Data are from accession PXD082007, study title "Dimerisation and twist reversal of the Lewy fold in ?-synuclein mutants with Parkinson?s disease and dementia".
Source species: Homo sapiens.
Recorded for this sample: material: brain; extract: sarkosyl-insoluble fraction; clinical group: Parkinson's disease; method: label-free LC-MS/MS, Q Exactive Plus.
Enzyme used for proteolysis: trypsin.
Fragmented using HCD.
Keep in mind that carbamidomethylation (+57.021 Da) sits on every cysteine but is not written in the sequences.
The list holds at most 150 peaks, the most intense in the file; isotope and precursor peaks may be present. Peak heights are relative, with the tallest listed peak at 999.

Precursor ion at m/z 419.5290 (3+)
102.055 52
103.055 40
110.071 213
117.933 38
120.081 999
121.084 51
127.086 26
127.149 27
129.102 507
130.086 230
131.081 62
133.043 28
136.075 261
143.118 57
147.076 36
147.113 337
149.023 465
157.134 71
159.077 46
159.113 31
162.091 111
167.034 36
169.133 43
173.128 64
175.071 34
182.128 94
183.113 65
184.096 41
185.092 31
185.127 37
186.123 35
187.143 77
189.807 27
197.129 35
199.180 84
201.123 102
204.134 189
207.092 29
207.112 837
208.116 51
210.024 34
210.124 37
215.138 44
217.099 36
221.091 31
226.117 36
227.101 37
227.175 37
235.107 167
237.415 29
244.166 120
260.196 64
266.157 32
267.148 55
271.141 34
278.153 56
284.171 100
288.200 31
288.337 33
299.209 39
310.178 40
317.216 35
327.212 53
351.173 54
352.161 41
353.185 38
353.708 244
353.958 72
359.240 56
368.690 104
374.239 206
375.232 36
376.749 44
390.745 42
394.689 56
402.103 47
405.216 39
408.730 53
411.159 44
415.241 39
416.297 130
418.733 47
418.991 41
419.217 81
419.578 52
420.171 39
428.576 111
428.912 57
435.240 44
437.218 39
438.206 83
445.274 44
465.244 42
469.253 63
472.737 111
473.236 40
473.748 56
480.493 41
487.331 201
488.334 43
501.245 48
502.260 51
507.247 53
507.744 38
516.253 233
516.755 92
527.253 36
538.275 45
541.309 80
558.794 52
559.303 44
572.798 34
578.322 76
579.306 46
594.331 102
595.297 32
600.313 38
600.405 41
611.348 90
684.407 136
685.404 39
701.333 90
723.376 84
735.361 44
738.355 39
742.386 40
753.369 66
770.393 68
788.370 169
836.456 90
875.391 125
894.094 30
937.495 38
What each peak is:
- 147.11: y1 +K
- 284.17: y2 +H
- 541.31: y5 +GSL
- 701.33: y6 +C
- 351.17: y6^2
- 788.37: y7 +S
- 394.69: y7^2
- 438.21: y8^2 +S
- 235.11: b2 +SF
- 129.10: y1-H2O
- 130.09: y1-NH3
- 267.15: y2-NH3
- 217.10: b2-H2O
- 207.11: a2
- 110.07: Imm-H
- 120.08: Imm-F
- 133.04: Imm-C(cam)
- 121.08: Imm-F+i
- 208.12: a2+i
Putative peptide: SFFSSCGSLHK
Probability correct: 0.99
PTMs: only the fixed ones | Monoisotopic mass: 1255.5656 Da | Precursor error: -0.3 ppm | Bond coverage: 7 of 10 | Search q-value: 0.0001 | Order not fixed by the main ion series: S1-F2, G7-L9